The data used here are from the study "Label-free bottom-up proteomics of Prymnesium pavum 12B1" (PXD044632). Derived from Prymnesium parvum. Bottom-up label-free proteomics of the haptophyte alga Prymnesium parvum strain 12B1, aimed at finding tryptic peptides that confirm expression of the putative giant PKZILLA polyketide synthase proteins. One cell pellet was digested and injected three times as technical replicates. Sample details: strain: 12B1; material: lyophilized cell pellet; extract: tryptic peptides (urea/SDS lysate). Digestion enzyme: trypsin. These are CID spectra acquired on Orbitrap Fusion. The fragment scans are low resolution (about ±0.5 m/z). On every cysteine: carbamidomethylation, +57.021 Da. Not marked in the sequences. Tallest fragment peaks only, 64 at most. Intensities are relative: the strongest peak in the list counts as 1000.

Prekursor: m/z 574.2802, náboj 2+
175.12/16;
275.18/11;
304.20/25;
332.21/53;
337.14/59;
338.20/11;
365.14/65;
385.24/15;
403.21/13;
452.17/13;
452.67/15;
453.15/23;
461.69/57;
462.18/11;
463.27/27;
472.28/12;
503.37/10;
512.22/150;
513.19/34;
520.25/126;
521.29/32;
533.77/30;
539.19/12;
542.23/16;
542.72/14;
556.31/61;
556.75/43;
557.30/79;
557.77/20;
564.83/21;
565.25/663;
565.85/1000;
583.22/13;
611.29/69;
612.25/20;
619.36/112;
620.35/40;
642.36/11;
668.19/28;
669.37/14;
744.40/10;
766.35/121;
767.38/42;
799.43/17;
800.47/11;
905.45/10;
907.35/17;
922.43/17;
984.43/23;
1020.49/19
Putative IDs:
1. QPGVM[Oxidation]VGMGQK | firm, 99%
Chemical formula: C47H82N14O15S2; Calculated mass: 1146.5526 Da; Mass error: -5.8 ppm; Residues the ladder does not order: Q1-P2, G3-V4, Q10-K11
Annotation: 275.18 -> y2, 332.21 -> y3, 365.14 -> b4-NH3, 461.69 -> y9²⁺, 463.27 -> y4, 512.22 -> b5-NH3, 513.19 -> b5-NH3 isotope, 520.25 -> y5, 521.29 -> y5 isotope, 565.25 -> precursor-H2O²⁺, 611.29 -> b6-NH3, 612.25 -> b6-NH3 isotope, 619.36 -> y6, 620.35 -> y6 isotope, 766.35 -> y7, 767.38 -> y7 isotope, 984.43 -> b10-NH3